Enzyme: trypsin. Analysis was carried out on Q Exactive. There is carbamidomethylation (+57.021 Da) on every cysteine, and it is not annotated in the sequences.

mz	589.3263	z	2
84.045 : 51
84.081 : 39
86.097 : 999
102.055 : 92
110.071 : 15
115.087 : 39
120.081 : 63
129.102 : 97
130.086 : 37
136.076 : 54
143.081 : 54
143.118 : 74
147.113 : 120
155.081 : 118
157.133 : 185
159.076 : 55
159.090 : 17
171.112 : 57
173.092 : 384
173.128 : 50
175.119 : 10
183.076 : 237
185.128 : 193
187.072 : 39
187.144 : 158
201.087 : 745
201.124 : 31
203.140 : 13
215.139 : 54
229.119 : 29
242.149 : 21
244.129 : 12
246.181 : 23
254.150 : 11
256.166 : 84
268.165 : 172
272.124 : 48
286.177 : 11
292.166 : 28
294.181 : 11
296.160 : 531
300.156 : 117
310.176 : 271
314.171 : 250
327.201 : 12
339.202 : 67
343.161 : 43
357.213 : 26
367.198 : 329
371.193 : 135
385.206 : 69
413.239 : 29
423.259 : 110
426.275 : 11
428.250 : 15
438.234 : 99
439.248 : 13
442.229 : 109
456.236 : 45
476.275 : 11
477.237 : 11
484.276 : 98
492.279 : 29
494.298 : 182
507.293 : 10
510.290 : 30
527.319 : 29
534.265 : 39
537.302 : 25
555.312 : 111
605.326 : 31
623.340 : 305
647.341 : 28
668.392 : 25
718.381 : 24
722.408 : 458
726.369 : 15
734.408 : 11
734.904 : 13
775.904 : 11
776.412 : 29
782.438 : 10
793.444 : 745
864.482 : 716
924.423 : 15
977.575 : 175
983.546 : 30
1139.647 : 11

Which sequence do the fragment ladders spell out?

The precursor's neutral mass is 1176.638 Da, given m/z 589.3263 and charge 2+.

Beginning at water plus a proton (19.018), read the y ions from the C-terminus:
y1 147.113: +128.095 = K
y2 310.176: +163.063 = Y
y3 423.259: +113.083 = L/I
y4 494.298: +71.039 = A
y5 623.340: +129.042 = E
y6 722.408: +99.068 = V
y7 793.444: +71.036 = A
y8 864.482: +71.038 = A
y9 977.575: +113.093 = L/I
The whole peptide (MH+) lies 200.07 above the last y ion, matching possibly A + E (order not shown)

b series, N-terminal residue first, counted from a proton (1.007):
b2 201.087: +200.080 = possibly A + E (order not shown)
b3 314.171: +113.084 = L/I
b4 385.206: +71.035 = A
b6 555.312: +170.106 = possibly A + V, or G + L/I (order not shown)

Putting the steps together: (200.080 Da)LAAVEALYK. This is not a full sequence. I and L are not distinguished.

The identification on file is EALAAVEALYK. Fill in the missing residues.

EA accounts for the 200.080 gap (calc. 200.080).
The peptide's calculated mass is 1176.639 Da.

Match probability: 99%
Ions assigned: 84.05: immonium E-H2O, 84.08: immonium K-NH3, 86.10: immonium L/I, 102.06: a1, 115.09: AA-CO internal, 129.10: y1-H2O, 130.09: y1-NH3, 136.08: immonium Y, 143.08: AA internal, 143.12: AV-CO internal, 147.11: y1, 157.13: AL-CO internal, 171.11: AV internal, 173.09: a2, 183.08: b2-H2O, 185.13: AL internal, 201.09: b2, 201.12: VE-CO internal, 229.12: VE internal, 242.15: AAV internal, 256.17: ALA internal, 286.18: a3, 292.17: y2-H2O, 296.16: b3-H2O, 300.16: AVE internal, 310.18: y2, 314.17: b3, 327.20: ALAA internal, 357.21: a4, 367.20: b4-H2O, 371.19: AAVE internal, 385.21: b4, 413.24: VEAL internal, 423.26: y3, 438.23: b5-H2O, 477.24: EALY internal, 494.30: y4, 527.32: a6, 537.30: b6-H2O, 555.31: b6, 605.33: y5-H2O, 623.34: y5, 722.41: y6, 776.41: y7-NH3, 793.44: y7, 864.48: y8, 977.58: y9